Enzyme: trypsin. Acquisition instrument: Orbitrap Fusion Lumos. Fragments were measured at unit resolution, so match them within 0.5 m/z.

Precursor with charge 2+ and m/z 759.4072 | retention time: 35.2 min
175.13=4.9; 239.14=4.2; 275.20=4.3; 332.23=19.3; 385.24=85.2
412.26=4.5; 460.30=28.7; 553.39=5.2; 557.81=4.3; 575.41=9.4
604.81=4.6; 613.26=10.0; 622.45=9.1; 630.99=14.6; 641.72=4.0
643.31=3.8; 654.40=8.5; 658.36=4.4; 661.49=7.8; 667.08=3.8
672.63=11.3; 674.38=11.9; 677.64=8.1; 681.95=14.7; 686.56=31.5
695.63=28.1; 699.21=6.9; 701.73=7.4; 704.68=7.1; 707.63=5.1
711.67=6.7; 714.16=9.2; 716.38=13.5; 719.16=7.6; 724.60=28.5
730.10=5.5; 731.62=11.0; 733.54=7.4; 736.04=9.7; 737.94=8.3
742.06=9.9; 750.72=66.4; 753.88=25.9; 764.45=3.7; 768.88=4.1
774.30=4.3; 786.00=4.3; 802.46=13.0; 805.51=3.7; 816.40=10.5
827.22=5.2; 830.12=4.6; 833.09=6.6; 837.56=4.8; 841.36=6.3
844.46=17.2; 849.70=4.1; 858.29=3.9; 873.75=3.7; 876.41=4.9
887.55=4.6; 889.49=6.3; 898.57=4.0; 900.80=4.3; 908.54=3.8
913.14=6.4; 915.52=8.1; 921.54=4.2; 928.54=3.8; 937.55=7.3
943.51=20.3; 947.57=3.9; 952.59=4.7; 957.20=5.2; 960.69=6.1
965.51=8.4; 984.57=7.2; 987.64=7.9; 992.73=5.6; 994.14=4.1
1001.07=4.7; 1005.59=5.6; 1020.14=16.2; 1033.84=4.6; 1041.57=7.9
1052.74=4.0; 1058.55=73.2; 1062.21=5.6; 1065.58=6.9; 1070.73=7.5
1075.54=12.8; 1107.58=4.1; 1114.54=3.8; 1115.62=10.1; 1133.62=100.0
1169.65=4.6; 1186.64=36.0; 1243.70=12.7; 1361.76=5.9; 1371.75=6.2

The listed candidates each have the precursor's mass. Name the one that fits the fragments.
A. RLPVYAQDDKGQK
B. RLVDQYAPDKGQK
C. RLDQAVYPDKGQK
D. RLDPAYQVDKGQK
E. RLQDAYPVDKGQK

Option D. For the b and y ions, the match counts are 14 for A, 13 for B, 16 for C, 20 for D and 15 for E.

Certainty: 99%
Fragment ions: 275.20 y2; 332.23 y3; 460.30 y4; 575.41 y5; 674.38 y6; 802.46 y7; 965.51 y8; 1133.62 y10; 1361.76 y12; 385.24 b3; 553.39 b5; 716.38 b6; 844.46 b7; 943.51 b8; 1058.55 b9; 1186.64 b10; 1243.70 b11; 622.45 b11 2+; 1371.75 b12; 686.56 b12 2+; 947.57 y8-H2O; 1115.62 y10-H2O; 1041.57 b9-NH3; 1169.65 b10-NH3; 915.52 a8; 750.72 p-H2O 2+